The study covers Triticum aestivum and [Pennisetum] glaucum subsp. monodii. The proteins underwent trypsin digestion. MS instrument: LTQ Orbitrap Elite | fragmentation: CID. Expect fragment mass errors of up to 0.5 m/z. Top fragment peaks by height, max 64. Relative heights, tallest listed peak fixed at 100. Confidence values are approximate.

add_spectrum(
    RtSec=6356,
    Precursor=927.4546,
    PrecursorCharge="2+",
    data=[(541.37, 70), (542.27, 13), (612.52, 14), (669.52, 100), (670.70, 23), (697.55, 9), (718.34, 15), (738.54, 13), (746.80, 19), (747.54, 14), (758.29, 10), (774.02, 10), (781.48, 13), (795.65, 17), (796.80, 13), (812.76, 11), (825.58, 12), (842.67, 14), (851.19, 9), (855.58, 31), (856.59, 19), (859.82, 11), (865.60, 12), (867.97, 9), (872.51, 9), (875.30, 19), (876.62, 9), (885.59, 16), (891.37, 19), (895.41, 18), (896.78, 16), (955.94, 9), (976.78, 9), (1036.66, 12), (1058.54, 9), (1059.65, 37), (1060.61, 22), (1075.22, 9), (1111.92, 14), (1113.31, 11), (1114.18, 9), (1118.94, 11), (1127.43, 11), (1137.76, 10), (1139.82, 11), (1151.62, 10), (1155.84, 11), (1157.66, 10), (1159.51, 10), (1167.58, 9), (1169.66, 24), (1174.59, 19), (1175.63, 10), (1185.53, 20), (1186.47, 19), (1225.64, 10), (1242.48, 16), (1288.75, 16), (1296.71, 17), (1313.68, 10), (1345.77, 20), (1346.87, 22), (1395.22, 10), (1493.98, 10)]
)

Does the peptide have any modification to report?
No, none.

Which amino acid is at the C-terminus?
Arginine, symbol R.

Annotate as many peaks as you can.
541.37: y5, 612.52: y6 +A, 669.52: y7 +G, 855.58: y8 +W, 1059.65: y10 +FG, 1174.59: y11 +D, 1288.75: y12 +N, 1345.77: y13 +G, 1185.53: b10, 1313.68: b12 +GA, 1167.58: b10-H2O, 542.27: y5 M+1, 670.70: y7 M+1, 856.59: y8 M+1, 1060.61: y10 M+1, 1175.63: y11 M+1, 1186.47: b10 M+1, 1346.87: y13 M+1

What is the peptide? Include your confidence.
FDVFGNDFGWGAPVAVR [99%]

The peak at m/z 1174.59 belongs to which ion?
The annotation at m/z 1174.59 is y11, which stands for the last 11 residues (DFGWGAPVAVR), charge 1+.